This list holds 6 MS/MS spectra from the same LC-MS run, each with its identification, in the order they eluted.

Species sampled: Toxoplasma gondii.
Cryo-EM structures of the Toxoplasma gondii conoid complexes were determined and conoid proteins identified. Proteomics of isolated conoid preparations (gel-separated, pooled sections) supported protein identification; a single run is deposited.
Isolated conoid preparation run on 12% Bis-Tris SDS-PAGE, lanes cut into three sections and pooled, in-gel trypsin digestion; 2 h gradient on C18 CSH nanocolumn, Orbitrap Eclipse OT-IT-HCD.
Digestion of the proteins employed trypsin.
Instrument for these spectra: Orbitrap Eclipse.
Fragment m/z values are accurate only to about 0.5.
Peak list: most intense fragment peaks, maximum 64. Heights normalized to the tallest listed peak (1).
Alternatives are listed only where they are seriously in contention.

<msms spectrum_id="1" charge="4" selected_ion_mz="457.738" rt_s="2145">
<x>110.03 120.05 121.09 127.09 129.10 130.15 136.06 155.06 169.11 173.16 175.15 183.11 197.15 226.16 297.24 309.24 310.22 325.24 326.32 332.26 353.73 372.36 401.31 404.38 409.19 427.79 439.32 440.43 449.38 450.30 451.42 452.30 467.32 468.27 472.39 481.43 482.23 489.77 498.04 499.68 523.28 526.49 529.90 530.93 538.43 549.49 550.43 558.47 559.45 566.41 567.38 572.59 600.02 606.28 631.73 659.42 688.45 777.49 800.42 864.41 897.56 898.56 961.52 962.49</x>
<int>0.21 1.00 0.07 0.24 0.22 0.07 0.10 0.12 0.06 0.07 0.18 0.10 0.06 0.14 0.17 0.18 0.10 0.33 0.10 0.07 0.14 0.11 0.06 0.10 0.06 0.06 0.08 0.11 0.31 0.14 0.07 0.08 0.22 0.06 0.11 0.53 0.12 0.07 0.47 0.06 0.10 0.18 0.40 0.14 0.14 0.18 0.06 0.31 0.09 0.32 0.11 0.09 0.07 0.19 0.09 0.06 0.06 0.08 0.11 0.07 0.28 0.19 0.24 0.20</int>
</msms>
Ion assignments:
m/z 120.05: imm. F
m/z 481.43: y8++
m/z 529.90: y9++ or y15+++
m/z 566.41: b6+
m/z 449.38: b5-H2O+
m/z 558.47: y10++
m/z 961.52: y8+
m/z 467.32: b5+
m/z 110.03: imm. H
m/z 175.15: y1+
m/z 538.43: a6+
m/z 353.73: y9+++
m/z 567.38: b6+ 13C
m/z 136.06: imm. Y
m/z 523.28: y4+
m/z 404.38: y6++
m/z 631.73: y11++
m/z 439.32: a5+
m/z 864.41: y7+
m/z 468.27: b5+ 13C
m/z 409.19: y3+
Sequence: KLPAGVFGPPGHM[+15.9949]NYAR
Posterior probability: 99%

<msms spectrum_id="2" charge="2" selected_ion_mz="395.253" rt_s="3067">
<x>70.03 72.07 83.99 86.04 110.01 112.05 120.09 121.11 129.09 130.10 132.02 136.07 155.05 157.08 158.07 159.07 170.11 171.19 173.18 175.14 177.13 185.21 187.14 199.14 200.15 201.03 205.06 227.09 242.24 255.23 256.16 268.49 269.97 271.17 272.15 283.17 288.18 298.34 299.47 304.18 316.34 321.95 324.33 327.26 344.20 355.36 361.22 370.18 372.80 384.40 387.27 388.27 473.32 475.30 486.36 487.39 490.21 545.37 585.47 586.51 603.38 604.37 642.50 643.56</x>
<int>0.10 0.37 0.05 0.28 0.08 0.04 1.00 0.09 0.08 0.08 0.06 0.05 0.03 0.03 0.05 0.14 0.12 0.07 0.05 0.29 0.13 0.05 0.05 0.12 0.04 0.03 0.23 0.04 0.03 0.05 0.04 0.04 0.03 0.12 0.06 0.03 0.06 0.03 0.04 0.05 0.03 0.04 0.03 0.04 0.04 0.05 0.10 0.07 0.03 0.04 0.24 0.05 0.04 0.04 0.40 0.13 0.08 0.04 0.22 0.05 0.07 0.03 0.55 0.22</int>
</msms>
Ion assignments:
m/z 642.50: y6+
m/z 486.36: y4+
m/z 72.07: imm. V
m/z 175.14: y1+
m/z 86.04: imm. L/I
m/z 387.27: y3+
m/z 205.06: b2+
m/z 643.56: y6+ 13C
m/z 585.47: y5+
m/z 177.13: a2+
m/z 487.39: y4+ 13C
m/z 271.17: y2-NH3+
m/z 288.18: y2+
m/z 158.07: y1-NH3+
m/z 388.27: y3+ 13C
m/z 187.14: b2-H2O+
m/z 586.51: y5+ 13C
m/z 304.18: b3+
m/z 157.08: y1-H2O+
Sequence: FGVVVLR
Posterior probability: 99%

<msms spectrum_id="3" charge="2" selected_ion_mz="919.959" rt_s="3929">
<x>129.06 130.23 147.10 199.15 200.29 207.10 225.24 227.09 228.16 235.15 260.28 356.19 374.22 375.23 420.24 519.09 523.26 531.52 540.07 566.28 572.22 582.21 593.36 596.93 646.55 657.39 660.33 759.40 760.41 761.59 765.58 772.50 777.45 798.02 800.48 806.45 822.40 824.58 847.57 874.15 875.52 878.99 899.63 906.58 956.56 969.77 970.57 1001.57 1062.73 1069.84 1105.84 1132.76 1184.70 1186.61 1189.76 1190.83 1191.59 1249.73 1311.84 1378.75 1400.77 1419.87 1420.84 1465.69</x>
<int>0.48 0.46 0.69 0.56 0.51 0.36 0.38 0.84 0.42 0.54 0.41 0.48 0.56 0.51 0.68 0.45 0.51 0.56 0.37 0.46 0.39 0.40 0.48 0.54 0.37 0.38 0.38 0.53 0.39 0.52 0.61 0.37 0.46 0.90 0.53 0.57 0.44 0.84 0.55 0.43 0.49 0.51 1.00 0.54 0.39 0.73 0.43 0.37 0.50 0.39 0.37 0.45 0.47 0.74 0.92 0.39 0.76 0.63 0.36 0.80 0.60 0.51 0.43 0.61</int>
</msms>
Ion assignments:
m/z 1191.59: b9+
m/z 147.10: y1+
m/z 420.24: y3+
m/z 800.48: b6+
m/z 777.45: y6+
m/z 260.28: y2+
Sequence: IRWTNEVYEVEC[+57.0215]IK
Posterior probability: 99%

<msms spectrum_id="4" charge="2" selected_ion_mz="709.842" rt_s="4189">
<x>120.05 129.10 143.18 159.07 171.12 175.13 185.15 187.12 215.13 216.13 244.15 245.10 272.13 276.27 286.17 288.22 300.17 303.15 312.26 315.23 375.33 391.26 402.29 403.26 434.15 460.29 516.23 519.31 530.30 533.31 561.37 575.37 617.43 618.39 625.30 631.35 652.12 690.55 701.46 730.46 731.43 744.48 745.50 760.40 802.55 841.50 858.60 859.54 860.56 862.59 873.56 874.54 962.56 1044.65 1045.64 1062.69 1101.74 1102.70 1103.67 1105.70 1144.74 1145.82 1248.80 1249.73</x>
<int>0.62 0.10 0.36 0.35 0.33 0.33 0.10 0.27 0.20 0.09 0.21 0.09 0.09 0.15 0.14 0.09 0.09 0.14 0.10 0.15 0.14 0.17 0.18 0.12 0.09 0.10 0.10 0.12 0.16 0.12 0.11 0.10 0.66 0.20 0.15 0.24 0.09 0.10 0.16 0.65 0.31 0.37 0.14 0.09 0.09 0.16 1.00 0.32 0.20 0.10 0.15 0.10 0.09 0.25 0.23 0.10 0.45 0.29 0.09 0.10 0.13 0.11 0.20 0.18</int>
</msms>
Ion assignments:
m/z 858.60: y7+
m/z 744.48: y6+
m/z 143.18: a2+
m/z 171.12: b2+
m/z 175.13: y1+
m/z 859.54: y7+ 13C
m/z 1044.65: y9-H2O+
m/z 1248.80: y11+
m/z 1249.73: y11+ 13C
m/z 841.50: y7-NH3+
m/z 286.17: b3+
m/z 745.50: y6+ 13C
m/z 561.37: b6+
m/z 516.23: y4+
m/z 1062.69: y9+
m/z 288.22: y2+
Sequence: AVDAGM[+15.9949]NPMDLLR
Posterior probability: 99%

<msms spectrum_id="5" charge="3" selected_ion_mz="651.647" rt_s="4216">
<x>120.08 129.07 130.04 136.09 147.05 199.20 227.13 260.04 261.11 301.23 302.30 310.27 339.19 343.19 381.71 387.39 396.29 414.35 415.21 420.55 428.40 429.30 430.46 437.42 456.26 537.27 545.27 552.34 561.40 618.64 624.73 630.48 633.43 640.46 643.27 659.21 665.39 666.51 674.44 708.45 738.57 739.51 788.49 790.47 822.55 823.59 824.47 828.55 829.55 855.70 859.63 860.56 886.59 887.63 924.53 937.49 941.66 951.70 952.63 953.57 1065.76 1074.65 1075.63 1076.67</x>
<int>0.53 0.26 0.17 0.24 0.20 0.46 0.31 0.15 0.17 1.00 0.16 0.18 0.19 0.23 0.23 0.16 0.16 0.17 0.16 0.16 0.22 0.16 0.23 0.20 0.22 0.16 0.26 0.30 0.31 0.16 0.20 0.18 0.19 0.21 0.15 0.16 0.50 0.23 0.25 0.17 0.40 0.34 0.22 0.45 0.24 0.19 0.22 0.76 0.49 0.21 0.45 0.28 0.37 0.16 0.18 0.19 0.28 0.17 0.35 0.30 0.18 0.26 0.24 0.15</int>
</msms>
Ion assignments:
m/z 301.23: y3+
m/z 120.08: imm. F
m/z 790.47: b6+
m/z 561.40: y5+
m/z 545.27: b4-NH3+
m/z 129.07: y1-H2O+
m/z 674.44: y6+
m/z 136.09: imm. Y
m/z 788.49: y7+
m/z 640.46: b10++
m/z 147.05: y1+
m/z 937.49: b7+
m/z 339.19: b5++
m/z 414.35: y4+
Sequence: FYHNDLM[+15.9949]LDNIM[+15.9949]IPGK
Posterior probability: 99%

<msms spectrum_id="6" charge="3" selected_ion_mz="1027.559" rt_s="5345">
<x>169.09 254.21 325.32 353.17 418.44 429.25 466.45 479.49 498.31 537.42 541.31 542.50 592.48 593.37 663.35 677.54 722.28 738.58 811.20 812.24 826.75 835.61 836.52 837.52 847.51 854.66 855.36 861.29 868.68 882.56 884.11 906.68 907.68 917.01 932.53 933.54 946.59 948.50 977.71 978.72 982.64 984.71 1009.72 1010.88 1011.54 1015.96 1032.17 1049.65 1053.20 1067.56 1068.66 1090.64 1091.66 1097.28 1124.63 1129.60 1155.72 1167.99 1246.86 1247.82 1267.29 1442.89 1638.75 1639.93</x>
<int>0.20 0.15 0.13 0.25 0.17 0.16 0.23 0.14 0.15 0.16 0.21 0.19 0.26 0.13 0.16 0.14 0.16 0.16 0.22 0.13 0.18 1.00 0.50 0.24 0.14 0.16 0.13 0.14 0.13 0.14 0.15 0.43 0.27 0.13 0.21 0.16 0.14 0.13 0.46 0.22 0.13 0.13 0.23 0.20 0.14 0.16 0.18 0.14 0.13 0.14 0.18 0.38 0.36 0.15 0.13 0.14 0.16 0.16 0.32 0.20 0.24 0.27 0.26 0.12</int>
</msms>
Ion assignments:
m/z 835.61: y9+
m/z 836.52: y9+ 13C
m/z 977.71: y11+
m/z 906.68: y10+
m/z 1090.64: y12+
m/z 1246.86: y14+
m/z 1442.89: y16+
m/z 907.68: y10+ 13C
m/z 1638.75: b18+
m/z 978.72: y11+ 13C
m/z 811.20: b18-H2O++
m/z 169.09: b2-H2O+
m/z 1247.82: y14+ 13C
m/z 418.44: y9++
m/z 722.28: y16++
m/z 429.25: y5+
m/z 738.58: y8+
m/z 1011.54: b12+
m/z 946.59: b21++
m/z 868.68: b19++
m/z 984.71: y33+++
m/z 855.36: b10+
m/z 1639.93: b18+ 13C
Sequence: EGAGEAGPGEGVKESLGLPVGVIAAPPVLGGAPK
Posterior probability: 90%